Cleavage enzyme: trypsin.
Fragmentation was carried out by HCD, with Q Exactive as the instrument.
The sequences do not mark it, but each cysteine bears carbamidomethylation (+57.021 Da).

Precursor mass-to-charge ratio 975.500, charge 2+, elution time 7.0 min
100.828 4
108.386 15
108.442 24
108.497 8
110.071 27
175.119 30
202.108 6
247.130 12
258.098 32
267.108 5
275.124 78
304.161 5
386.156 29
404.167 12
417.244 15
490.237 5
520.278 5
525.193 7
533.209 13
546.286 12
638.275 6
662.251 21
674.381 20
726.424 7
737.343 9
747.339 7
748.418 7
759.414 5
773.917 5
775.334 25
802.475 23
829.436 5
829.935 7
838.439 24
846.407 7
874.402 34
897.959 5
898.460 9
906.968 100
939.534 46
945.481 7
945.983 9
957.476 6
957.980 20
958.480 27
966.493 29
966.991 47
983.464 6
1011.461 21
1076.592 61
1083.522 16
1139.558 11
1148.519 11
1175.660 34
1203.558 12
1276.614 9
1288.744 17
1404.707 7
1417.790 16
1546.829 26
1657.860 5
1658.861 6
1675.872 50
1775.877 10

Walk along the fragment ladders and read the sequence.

With a charge of 2+, the precursor at m/z 975.500 amounts to 1948.985 Da as a neutral molecule.

y series, C-terminal end first, starting from the mass of water plus a proton (19.018):
y1 175.119: +156.101 = R
y2 304.161: +129.042 = E
y3 417.244: +113.083 = L/I
y4 546.286: +129.042 = E
y5 674.381: +128.095 = K
y6 802.475: +128.094 = K
y7 939.534: +137.059 = H
y8 1076.592: +137.058 = H
y9 1175.660: +99.068 = V
y10 1288.744: +113.084 = L/I
y11 1417.790: +129.046 = E
y12 1546.829: +129.039 = E
y13 1675.872: +129.043 = E
Spacing between the final y ion and MH+: 274.12 = a gap consistent with H + H

b series, N-terminal end first, starting from the mass of a proton (1.007):
b2 275.124: +274.117 = a gap consistent with H + H
b3 404.167: +129.043 = E
b4 533.209: +129.042 = E
b5 662.251: +129.042 = E
b6 775.334: +113.083 = L/I
b7 874.402: +99.068 = V
b8 1011.461: +137.059 = H
b9 1148.519: +137.058 = H
b10 1276.614: +128.095 = K
b11 1404.707: +128.093 = K
b? 1775.877: +371.170 = a gap that this step does not resolve
MH+ - H2O - last b ion: 156.11 = R

The steps fix <274.117>EEELVHHKKELER, where a mass stands for residues that they leave open. L stands for leucine or isoleucine, which have the same mass.

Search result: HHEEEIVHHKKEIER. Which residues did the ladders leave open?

- HH: calculated 274.118, observed 274.117
Calculated mass 1948.987 Da; observed 1948.985 Da.

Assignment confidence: 0.99
Identified fragments: 906.968 = y14++, 275.124 = b2, 1076.592 = y8, 1675.872 = y13, 966.991 = p-NH3++, 939.534 = y7, 874.402 = b7, 1175.660 = y9, 175.119 = y1, 966.493 = p-H2O++, 386.156 = b3-H2O, 110.071 = Imm-H, 1546.829 = y12, 775.334 = b6, 838.439 = y13++, 802.475 = y6, 662.251 = b5, 1011.461 = b8, 674.381 = y5, 1288.744 = y10, 1417.790 = y11, 417.244 = y3, 533.209 = b4, 546.286 = y4, 404.167 = b3, 247.130 = a2, 1148.519 = b9, 1775.877 = b14, 898.460 = y14-NH3++, 1276.614 = b10, 829.935 = y13-H2O++ isotope, 525.193 = HEEE internal, 1404.707 = b11, 846.407 = a7, 747.339 = a6, 983.464 = a8, 1658.861 = y13-H2O isotope, 897.959 = y14-H2O++, 267.108 = HE internal, 773.917 = y12++, 1657.860 = y13-H2O, 829.436 = y13-H2O++, 304.161 = y2